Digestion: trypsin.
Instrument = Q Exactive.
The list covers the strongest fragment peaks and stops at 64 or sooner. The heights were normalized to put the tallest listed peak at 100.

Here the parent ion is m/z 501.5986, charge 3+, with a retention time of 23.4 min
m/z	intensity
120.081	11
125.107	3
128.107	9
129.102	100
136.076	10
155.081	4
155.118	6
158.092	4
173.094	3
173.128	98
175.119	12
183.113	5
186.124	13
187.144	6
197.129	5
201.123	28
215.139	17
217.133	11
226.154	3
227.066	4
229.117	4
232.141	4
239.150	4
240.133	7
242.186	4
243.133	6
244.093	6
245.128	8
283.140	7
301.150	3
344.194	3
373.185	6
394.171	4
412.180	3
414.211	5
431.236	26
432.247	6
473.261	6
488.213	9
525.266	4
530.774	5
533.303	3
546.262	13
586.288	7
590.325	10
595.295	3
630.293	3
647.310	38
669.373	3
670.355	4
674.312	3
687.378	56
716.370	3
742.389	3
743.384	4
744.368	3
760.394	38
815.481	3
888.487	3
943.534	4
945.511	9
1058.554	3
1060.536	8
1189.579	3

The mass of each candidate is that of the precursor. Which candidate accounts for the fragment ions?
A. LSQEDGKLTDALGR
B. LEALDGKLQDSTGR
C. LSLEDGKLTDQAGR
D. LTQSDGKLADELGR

C
b and y ion matches: 3 for A, 3 for B, 14 for C and 3 for D.

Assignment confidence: 0.99
Matched peaks: 158.092: y1-NH3 | 173.128: a2 | 175.119: y1 | 183.113: b2-H2O | 186.124: int. GK | 187.144: int. LT-CO | 197.129: int. LT-H2O | 201.123: b2 | 215.139: int. LT | 232.141: y2 | 242.186: int. KL | 243.133: int. LE | 244.093: int. DQ | 301.150: int. DGK | 414.211: y4-NH3 | 431.236: y4 | 473.261: y9^2 | 530.774: y10^2 | 546.262: y5 | 586.288: y11-H2O^2 | 595.295: y11^2 | 647.310: y6 | 742.389: y7-H2O | 760.394: y7 | 888.487: y8 | 945.511: y9 | 1060.536: y10 | 1189.579: y11
Likely interfering peptide: TVELKPFQDQKPGTSGLR/4 at m/z 501.02, with 533.303: y5 | 590.325: y6 | 687.378: y7 | 943.534: y9 | 1058.554: b9